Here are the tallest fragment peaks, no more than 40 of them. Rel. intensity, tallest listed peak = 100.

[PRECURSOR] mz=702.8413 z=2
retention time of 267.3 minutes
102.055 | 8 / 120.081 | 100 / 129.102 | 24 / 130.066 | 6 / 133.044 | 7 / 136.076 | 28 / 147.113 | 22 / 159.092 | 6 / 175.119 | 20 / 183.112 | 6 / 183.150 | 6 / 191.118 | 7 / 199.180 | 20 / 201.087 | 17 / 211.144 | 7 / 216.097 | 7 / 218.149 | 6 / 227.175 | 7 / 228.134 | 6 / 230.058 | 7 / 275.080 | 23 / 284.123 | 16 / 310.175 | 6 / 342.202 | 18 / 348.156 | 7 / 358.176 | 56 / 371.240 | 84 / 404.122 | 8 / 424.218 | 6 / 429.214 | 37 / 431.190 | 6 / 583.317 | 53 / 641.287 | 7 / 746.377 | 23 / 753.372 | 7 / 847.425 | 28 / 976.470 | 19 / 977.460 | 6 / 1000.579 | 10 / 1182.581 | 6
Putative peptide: [Gln->pyro-Glu]-QVFAETYPDPVR
Probability: 99%
PTMs: cyclisation to pyroglutamate on the N-terminus | Matched intensity: 67% | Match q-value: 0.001 | Neutral mass: 1403.668 Da | Order not fixed by the main ion series: Q1-F3, P8-D9, P10-V11
Identified fragments: y1 = 175.119, y3 = 371.240, y5 = 583.317, y6 = 746.377, y7 = 847.425, y7(2+) = 424.218, y8 = 976.470, b3 = 358.176, b4 = 429.214, b6-H2O = 641.287, a2 = 183.112, internal-AE = 201.087, internal-FAE = 348.156, immonium E = 102.055, immonium F = 120.081, immonium Y = 136.076

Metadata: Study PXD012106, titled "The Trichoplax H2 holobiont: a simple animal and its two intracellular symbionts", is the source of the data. This one is from Trichoplax sp. H2. Sample details: material: whole animals. Digestion protease: trypsin. Acquisition details: instrument Q Exactive, fragmentation HCD.